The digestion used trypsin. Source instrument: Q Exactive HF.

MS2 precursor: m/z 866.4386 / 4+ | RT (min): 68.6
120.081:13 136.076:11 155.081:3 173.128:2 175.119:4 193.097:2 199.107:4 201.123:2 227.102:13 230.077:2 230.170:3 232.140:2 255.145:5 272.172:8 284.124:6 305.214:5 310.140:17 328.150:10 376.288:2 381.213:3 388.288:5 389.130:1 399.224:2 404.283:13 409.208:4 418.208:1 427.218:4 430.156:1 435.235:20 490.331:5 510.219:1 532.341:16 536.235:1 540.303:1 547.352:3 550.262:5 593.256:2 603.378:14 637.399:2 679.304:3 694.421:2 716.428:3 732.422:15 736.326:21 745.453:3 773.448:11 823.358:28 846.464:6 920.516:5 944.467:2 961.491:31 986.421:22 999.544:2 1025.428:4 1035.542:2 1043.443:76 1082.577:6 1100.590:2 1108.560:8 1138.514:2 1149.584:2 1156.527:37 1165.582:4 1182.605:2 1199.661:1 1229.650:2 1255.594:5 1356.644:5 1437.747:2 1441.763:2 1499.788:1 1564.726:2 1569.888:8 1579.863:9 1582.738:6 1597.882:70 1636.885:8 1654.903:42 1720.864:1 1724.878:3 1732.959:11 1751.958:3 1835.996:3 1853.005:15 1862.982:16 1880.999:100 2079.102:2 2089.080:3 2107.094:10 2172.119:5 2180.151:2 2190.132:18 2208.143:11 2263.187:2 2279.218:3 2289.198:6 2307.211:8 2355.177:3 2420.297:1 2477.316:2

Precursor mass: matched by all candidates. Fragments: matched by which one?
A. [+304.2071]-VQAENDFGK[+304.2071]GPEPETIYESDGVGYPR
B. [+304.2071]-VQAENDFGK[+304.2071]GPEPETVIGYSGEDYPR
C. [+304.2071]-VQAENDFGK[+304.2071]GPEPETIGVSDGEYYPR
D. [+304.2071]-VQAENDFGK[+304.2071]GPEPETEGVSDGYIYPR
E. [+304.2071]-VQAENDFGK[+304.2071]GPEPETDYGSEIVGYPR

The answer is B. Totals of matched b and y ions: 22 for A, 32 for B, 24 for C, 22 for D and 22 for E.

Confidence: firm
Explained peaks: imm. F at 120.081 | imm. Y at 136.076 | internal GP at 155.081 | internal TV-CO at 173.128 | y(1) at 175.119 | internal PE-CO at 199.107 | internal TV at 201.123 | internal PE at 227.102 | internal ND at 230.077 | y(2)-NH3 at 255.145 | y(2) at 272.172 | internal GPE at 284.124 | cleaved tag at 305.214 | internal PET-H2O at 310.140 | internal PET at 328.150 | a(1) at 376.288 | internal SGED at 389.130 | b(1) at 404.283 | y(3)-NH3 at 418.208 | internal PETV at 427.218 | internal AEND at 430.156 | y(3) at 435.235 | internal GK[+304.2071] at 490.331 | b(2) at 532.341 | internal PETVI at 540.303 | internal GK[+304.2071]G at 547.352 | y(4) at 550.262 | b(3) at 603.378 | internal FGK[+304.2071] at 637.399 | y(5) at 679.304 | internal FGK[+304.2071]G at 694.421 | internal K[+304.2071]GPE at 716.428 | b(4) at 732.422 | y(6) at 736.326 | y(7) at 823.358 | b(5) at 846.464 | b(6)-NH3 at 944.467 | b(6) at 961.491 | y(8) at 986.421 | y(9)-H2O at 1025.428 | y(9) at 1043.443 | b(7) at 1108.560 | y(10)-H2O at 1138.514 | y(18)++ at 1149.584 | y(10) at 1156.527 | b(8) at 1165.582 | y(11) at 1255.594 | y(12) at 1356.644 | y(14)-H2O at 1564.726 | a(9) at 1569.888 | b(9)-H2O at 1579.863 | y(14) at 1582.738 | b(9) at 1597.882 | b(10)-H2O at 1636.885 | b(10) at 1654.903 | b(11) at 1751.958 | a(12) at 1853.005 | b(12)-H2O at 1862.982 | b(12) at 1880.999 | a(14) at 2079.102 | b(14)-H2O at 2089.080 | b(14) at 2107.094 | a(15) at 2180.151 | b(15)-H2O at 2190.132 | b(15) at 2208.143 | a(16) at 2279.218 | b(16)-H2O at 2289.198 | b(16) at 2307.211 | y(19) at 2355.177 | b(17) at 2420.297 | b(18) at 2477.316